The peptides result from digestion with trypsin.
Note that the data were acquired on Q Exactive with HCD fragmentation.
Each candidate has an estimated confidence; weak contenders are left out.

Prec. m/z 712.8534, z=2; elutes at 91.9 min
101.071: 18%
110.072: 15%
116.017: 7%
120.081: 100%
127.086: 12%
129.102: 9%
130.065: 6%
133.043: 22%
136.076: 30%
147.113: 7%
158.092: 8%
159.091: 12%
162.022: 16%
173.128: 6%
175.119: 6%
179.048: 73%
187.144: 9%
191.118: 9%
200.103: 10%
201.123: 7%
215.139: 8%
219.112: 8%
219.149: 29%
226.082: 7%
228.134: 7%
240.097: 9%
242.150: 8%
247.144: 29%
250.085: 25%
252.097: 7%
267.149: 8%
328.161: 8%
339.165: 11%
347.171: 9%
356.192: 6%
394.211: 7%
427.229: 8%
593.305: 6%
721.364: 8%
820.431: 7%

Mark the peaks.
imm(F) = 120.081, y1 = 179.048, a2 = 219.149, b2 = 247.144, y2 = 250.085, imm(C(cam)) = 133.043, imm(Q) = 101.071, internal AQ = 200.103, internal FA-CO = 191.118, internal FAQ = 347.171, internal IQ = 242.150, internal AQQV = 427.229, internal FA = 219.112, b6 = 721.364, internal AQQ = 328.161, b7 = 820.431, internal QV = 228.134, b3 = 394.211, b5 = 593.305, internal QQV = 356.192

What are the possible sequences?
#1 VFFAQQVIQNAC(+57.02) (prob. 0.99)

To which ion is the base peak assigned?
The annotation at m/z 120.081 is imm(F), which stands for the immonium ion of phenylalanine.

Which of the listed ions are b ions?
b2, b3, b5, b6 and b7.

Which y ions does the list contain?
y1 and y2.

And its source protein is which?
Ubiquitin carboxyl-terminal hydrolase (bma-ubh-4, A0A0K0J4C4), residues 74 to 85.